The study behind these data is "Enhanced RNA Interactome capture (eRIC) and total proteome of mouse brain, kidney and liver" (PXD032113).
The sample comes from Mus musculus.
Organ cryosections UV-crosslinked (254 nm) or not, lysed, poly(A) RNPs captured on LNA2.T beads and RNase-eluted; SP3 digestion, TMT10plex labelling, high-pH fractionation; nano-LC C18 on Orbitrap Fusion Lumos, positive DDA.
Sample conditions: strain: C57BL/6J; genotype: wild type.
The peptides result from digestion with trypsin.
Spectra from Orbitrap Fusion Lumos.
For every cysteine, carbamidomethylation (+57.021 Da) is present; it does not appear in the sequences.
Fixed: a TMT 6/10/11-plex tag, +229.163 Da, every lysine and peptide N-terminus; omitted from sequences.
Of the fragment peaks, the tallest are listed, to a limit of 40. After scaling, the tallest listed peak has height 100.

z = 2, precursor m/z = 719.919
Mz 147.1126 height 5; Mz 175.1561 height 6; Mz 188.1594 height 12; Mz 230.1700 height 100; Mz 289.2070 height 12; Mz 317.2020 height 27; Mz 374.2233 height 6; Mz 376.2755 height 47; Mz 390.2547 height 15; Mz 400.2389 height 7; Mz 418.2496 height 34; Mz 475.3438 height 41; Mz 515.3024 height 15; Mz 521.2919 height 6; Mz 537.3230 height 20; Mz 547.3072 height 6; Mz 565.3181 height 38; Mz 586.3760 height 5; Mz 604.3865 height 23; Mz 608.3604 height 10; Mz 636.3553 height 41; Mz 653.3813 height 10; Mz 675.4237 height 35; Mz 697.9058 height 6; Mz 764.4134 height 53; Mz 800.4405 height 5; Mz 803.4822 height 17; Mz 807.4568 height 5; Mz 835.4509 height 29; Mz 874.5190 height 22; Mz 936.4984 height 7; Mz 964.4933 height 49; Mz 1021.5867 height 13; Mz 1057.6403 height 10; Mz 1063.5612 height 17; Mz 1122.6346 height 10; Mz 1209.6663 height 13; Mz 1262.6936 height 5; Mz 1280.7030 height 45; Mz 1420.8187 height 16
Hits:
* STFAQAEVK [0.99]
PTMs: only the fixed ones; Monoisotopic mass: 1437.8233 Da; Intensity explained: 81%; Backbone bonds with an ion: 8 of 8; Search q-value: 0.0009; Organism: Mus musculus; Stretches of unproven order: none
Fragment ions: cleaved tag (230.1700), a1 (289.2070), b1 (317.2020), y1 (376.2755), a2 (390.2547), b2-H2O (400.2389), b2 (418.2496), y2 (475.3438), a3 (537.3230), b3-H2O (547.3072), b3 (565.3181), y3-H2O (586.3760), y3 (604.3865), a4 (608.3604), b4 (636.3553), y4 (675.4237), b5 (764.4134), y5 (803.4822), a6 (807.4568), b6 (835.4509), y6 (874.5190), a7 (936.4984), b7 (964.4933), y7 (1021.5867), b8 (1063.5612), y8 (1122.6346)